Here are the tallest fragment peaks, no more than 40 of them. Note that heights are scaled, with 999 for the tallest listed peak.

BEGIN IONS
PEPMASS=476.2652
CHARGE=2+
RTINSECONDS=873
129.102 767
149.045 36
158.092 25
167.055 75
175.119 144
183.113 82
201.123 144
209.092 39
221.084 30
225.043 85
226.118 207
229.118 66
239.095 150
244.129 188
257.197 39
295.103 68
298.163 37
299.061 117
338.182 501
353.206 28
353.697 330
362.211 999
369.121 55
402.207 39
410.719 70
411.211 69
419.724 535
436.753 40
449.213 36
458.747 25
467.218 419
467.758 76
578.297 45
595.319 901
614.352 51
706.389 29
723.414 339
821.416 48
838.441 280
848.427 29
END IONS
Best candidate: LDKKQ[+0.9840]YR
Conf.: 0.50
Not ruled out: DLKKQ[+0.9840]YR - 0.25
Fragment ions, assuming the first: 362.211 y5^2+, 595.319 y4, 419.724 y6^2+, 338.182 y2, 723.414 y5, 353.697 y5-17^2+, 838.441 y6, 244.129 int DK, 201.123 a2, 175.119 y1, 410.719 y6-18^2+, 411.211 y6-17^2+, 229.118 b2, 614.352 b5, 821.416 y6-17, 578.297 y4-17, 257.197 int KK, 298.163 y4^2+, 449.213 y3-18, 706.389 y5-17, 158.092 y1-17

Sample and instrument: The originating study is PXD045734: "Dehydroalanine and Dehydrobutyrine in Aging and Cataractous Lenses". Material from Homo sapiens was analysed. Recorded for this sample: material: lens fiber cells; extract: urea-insoluble fraction; lens region: outer nucleus. enzyme=trypsin. Fragmentation was carried out by HCD, with Q Exactive as the instrument.